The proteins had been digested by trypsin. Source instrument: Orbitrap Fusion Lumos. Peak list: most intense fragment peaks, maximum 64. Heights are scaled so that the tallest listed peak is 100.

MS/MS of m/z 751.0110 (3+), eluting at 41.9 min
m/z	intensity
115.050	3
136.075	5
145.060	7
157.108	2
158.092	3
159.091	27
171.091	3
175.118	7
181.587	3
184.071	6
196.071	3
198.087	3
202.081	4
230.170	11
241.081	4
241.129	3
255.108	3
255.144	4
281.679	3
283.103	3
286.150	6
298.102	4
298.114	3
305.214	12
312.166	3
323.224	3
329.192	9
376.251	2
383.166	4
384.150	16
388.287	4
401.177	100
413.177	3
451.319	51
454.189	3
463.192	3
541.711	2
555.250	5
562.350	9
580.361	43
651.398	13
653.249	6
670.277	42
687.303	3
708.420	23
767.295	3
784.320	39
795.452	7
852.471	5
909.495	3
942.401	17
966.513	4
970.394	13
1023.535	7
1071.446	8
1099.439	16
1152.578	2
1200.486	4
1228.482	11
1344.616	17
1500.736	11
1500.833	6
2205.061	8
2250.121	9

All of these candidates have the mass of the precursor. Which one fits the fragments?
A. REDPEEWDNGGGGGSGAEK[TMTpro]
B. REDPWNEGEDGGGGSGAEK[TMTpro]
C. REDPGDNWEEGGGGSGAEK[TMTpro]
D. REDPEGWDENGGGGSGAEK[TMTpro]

It is C, REDPGDNWEEGGGGSGAEK[TMTpro]. Count the b and y ions that match: 13 for A, 12 for B, 18 for C and 12 for D.

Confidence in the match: 0.99
Ion assignments: {"451.319": "y1", "580.361": "y2", "651.398": "y3", "708.420": "y4", "795.452": "y5", "852.471": "y6", "909.495": "y7", "966.513": "y8", "1023.535": "y9", "1152.578": "y10", "286.150": "b2", "401.177": "b3", "555.250": "b5", "670.277": "b6", "784.320": "b7", "970.394": "b8", "1099.439": "b9", "1228.482": "b10", "562.350": "y2-H2O", "281.679": "y2-H2O(2+)", "383.166": "b3-H2O", "384.150": "b3-NH3", "653.249": "b6-NH3", "767.295": "b7-NH3", "541.711": "b9-NH3(2+)", "942.401": "a8", "1071.446": "a9", "1200.486": "a10", "115.050": "int. GG", "145.060": "int. GS", "184.071": "int. GGS-H2O", "202.081": "int. GGS", "159.091": "imm(W)", "305.214": "cleaved tag"}